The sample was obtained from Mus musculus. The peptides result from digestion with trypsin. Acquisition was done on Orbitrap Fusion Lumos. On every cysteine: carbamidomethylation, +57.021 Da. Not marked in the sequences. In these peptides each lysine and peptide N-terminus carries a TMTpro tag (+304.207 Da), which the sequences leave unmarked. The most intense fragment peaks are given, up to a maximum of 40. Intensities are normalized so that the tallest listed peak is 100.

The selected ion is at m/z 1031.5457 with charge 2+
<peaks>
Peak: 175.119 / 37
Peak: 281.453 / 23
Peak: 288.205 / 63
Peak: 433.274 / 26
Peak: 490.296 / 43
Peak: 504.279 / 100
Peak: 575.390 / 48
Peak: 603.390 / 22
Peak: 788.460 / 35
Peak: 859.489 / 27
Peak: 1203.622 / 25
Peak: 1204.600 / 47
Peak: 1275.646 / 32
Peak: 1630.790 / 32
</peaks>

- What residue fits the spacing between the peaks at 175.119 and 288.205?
  They sit 113.086 apart, and that matches leucine or isoleucine (L/I) (residue mass 113.084).

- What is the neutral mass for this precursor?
  (m/z − 1.00728) × 2 = 2061.077 Da.

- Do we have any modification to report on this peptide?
  Nope.

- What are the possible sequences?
  QGIGQAPVSATEDSEIR - 0.99

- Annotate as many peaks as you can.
  * 175.119 = y1
* 288.205 = y2
* 433.274 = b1
* 490.296 = b2
* 504.279 = y4
* 575.390 = a3
* 603.390 = b3
* 788.460 = b5
* 859.489 = b6

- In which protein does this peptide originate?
  AarF domain-containing protein kinase 1 (Adck1, Q9D0L4), residues 391 to 407.

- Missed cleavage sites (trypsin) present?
  Missed cleavages: none.

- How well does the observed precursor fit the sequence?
  Calculation gives m/z 1031.5404, hence an error of +5.1 ppm.

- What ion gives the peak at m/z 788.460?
  The identity of the m/z 788.460 peak is b5: the first 5 residues (QGIGQ), charge 1+.